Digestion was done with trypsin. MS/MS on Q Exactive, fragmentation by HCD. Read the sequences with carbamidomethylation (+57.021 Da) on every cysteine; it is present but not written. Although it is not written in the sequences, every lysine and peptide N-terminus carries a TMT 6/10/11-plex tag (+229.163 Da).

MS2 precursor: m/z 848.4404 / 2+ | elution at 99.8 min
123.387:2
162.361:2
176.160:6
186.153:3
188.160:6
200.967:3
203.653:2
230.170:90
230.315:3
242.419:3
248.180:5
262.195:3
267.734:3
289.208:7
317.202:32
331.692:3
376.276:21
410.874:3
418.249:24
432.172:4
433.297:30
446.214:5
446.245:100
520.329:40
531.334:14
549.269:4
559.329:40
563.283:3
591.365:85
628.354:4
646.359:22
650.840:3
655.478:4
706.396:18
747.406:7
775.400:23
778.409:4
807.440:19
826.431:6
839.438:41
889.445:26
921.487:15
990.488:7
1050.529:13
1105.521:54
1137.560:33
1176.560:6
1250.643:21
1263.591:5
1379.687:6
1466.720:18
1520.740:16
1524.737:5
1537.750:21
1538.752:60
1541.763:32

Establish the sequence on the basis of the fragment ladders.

Taking the precursor at m/z 848.4404 with its charge of 2+, we get a neutral mass of 1694.866 Da.

y series, read from the C-terminus, starting from water plus a proton (19.018):
y1 376.276: +357.258 = K(+229.16)
y2 433.297: +57.021 = G
y3 520.329: +87.032 = S
y4 591.365: +71.036 = A
y5 706.396: +115.031 = D
y6 807.440: +101.044 = T
y7 921.487: +114.047 = N
y8 1050.529: +129.042 = E
y9 1137.560: +87.031 = S
y10 1250.643: +113.083 = L/I
y11 1379.687: +129.044 = E
Subtracting the last y ion from MH+: 316.19 = S with the terminal +229.16

The b series goes from the N-terminus, and its starting value is a proton (1.007):
b1 317.202: +316.195 = S with the terminal +229.16
b2 446.245: +129.043 = E
b3 559.329: +113.084 = L/I
b4 646.359: +87.030 = S
b5 775.400: +129.041 = E
b6 889.445: +114.045 = N
b7 990.488: +101.043 = T
b8 1105.521: +115.033 = D
b9 1176.560: +71.039 = A
b10 1263.591: +87.031 = S
Remaining mass between the last b ion and MH+ - H2O: 414.27 = a gap (could be G + K(+229.16), in either order)

Match: SEISENTDASGK, calculated mass 1694.873 Da. The masses do not tell L from I, so that choice is not read from the ladders.

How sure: 99%
Ion assignments: whole tag at 230.170 | a1 at 289.208 | b1 at 317.202 | y1 at 376.276 | a2 at 418.249 | internal-SENT at 432.172 | y2 at 433.297 | b2 at 446.245 | y3 at 520.329 | a3 at 531.334 | b3 at 559.329 | y4 at 591.365 | b4-H2O at 628.354 | b4 at 646.359 | y5 at 706.396 | a5 at 747.406 | b5 at 775.400 | y6 at 807.440 | p-H2O++ at 839.438 | b6 at 889.445 | y7 at 921.487 | b7 at 990.488 | y8 at 1050.529 | b8 at 1105.521 | y9 at 1137.560 | b9 at 1176.560 | y10 at 1250.643 | b10 at 1263.591 | y11 at 1379.687